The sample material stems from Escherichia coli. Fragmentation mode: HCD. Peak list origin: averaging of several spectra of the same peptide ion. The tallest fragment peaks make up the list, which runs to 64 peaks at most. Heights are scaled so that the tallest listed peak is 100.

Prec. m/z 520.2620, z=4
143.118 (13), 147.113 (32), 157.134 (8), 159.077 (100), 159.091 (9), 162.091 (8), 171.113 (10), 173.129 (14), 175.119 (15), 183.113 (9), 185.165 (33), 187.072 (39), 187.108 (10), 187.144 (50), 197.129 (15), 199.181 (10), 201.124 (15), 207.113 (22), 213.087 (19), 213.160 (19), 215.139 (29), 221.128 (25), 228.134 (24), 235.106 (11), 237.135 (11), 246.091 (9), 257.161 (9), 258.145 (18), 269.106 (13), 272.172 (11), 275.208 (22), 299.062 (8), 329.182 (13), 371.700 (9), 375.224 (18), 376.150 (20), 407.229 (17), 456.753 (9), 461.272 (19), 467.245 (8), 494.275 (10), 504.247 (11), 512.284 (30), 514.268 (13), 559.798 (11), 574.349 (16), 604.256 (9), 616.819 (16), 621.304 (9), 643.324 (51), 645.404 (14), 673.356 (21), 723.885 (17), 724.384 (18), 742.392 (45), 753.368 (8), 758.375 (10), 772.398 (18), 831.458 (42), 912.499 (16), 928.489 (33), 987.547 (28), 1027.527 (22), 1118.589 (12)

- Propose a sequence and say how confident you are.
  DATFKPDYLDGLVMHVEK (high, 99%)

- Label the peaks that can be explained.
  y1 = 147.11, y3 = 375.22, y4 = 512.28, y5 = 643.32, y6 = 742.39, y6^2 = 371.70, y8 = 912.50, y8^2 = 456.75, y9 = 1027.53, y9^2 = 514.27, y13^2 = 758.38, b2 = 187.07, y2-H2O = 258.15, y4-H2O = 494.28, y6-H2O = 724.38, a2 = 159.08, PDY internal = 376.15, VMHV internal = 467.25, KPDY internal = 504.25, PDYLD internal = 604.26